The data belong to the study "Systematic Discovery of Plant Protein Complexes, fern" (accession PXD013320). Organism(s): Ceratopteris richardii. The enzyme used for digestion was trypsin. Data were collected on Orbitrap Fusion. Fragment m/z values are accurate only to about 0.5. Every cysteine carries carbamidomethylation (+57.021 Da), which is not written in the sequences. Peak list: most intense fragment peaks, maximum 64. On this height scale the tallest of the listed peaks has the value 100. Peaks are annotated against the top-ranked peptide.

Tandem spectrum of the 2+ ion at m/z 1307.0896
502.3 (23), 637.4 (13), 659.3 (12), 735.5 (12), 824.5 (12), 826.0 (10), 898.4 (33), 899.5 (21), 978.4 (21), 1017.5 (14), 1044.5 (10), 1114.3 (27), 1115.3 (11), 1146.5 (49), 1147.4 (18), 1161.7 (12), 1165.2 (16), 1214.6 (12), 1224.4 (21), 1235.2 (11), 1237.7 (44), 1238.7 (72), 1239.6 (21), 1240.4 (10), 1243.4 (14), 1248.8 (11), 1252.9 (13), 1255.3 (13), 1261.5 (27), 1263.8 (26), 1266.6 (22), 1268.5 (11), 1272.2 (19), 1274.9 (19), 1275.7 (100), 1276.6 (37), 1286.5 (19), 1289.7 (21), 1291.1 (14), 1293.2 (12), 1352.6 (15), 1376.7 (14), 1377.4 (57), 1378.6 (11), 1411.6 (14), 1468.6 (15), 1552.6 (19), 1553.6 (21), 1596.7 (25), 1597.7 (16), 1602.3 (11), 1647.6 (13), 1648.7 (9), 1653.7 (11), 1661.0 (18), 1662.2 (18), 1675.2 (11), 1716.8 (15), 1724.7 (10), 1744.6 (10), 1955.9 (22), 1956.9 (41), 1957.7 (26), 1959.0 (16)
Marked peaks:
b10: 1146.5
y10: 1237.7
y7: 898.4
b11: 1261.5
y13: 1596.7
y16: 1955.9
y7 M+1: 899.5
y16++: 978.4
b10 M+1: 1147.4
y13 M+1: 1597.7
y11: 1352.6
b9: 1017.5
y6: 735.5
Best match: APM(ox)IDNPDFEDDPEIYVFDNLK - 0.90
Mods: oxidation on M3
Molecular formula: C117H169N25O41S
Calculated monoisotopic mass: 2612.1629 Da
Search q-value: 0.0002
Taxon: Ceratopteris richardii
Neutral mass: 2612.165 Da
Residues the ladder does not order: A1-N6, P7-F9, P13-I15, V17-K22